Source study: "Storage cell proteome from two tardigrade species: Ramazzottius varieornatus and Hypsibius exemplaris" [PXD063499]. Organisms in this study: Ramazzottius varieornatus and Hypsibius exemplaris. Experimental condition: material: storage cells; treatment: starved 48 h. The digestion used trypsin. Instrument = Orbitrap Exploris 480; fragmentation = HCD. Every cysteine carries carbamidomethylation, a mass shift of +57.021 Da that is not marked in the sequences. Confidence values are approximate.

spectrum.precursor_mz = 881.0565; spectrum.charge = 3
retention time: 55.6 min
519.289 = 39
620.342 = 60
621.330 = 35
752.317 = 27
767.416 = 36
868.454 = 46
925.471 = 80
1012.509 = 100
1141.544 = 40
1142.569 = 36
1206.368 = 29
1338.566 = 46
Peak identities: 519.29 (y5), 620.34 (y6), 767.42 (y7), 868.45 (y8), 925.47 (y9), 1012.51 (y10), 1141.54 (y11)
Suggested sequence: NGGQTNGHAAAAGDDYESGTFTSGSLR
P(correct): 0.90
Alternatives: n/a
PTMs: none
Formula: C107H161N35O44
Theoretical neutral mass: 2640.1437 Da
Error: +1.5 ppm
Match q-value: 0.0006
Precursor neutral mass: 2640.148 Da
Order not shown by the fragments: N1-Y16, S23-R27